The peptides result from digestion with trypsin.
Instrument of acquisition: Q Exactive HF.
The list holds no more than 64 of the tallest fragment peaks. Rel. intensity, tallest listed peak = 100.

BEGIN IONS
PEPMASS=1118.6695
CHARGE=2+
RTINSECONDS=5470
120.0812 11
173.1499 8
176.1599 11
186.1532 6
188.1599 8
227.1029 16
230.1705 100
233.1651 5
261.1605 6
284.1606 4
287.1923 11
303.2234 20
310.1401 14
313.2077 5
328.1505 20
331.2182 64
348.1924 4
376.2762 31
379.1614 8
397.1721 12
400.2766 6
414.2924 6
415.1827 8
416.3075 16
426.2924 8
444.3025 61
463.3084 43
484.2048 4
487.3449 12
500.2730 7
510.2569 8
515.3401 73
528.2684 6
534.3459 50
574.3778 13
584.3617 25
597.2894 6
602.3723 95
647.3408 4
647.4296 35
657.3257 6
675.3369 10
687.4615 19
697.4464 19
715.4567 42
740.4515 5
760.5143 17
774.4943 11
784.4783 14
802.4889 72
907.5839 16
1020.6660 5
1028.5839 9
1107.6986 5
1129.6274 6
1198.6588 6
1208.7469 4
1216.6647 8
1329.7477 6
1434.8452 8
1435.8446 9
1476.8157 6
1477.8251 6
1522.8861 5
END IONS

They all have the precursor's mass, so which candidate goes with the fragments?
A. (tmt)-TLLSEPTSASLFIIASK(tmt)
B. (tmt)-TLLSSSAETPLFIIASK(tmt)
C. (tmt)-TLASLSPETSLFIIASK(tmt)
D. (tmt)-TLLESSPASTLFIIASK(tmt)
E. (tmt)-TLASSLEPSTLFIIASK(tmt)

(tmt)-TLASLSPETSLFIIASK(tmt), labeled C. Matching the b and y ions to the spectrum gives 14 for A, 12 for B, 21 for C, 14 for D and 18 for E.

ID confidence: 99%
Peak identities: {"y1": 376.2762, "y2": 463.3084, "y3": 534.3459, "y4": 647.4296, "y5": 760.5143, "y6": 907.5839, "y7": 1020.6660, "y8": 1107.6986, "y9": 1208.7469, "y11": 1434.8452, "b1": 331.2182, "b2": 444.3025, "b3": 515.3401, "b4": 602.3723, "b5": 715.4567, "b6": 802.4889, "b8": 1028.5839, "b9": 1129.6274, "b10": 1216.6647, "b11": 1329.7477, "b12": 1476.8157, "b2-H2O": 426.2924, "b4-H2O": 584.3617, "b5-H2O": 697.4464, "b6-H2O": 784.4783, "b10-H2O": 1198.6588, "a1": 303.2234, "a2": 416.3075, "a3": 487.3449, "a4": 574.3778, "a5": 687.4615, "a6": 774.4943, "int(PE)": 227.1029, "int(LF-CO)": 233.1651, "int(LF)": 261.1605, "int(PET-H2O)": 310.1401, "int(PET)": 328.1505, "int(SLF)": 348.1924, "int(SPET)": 415.1827, "int(PETSL)": 528.2684, "int(PETSLF)": 675.3369, "imm F": 120.0812, "tag ion": 230.1705, "y11 iso1": 1435.8446, "b12 iso1": 1477.8251}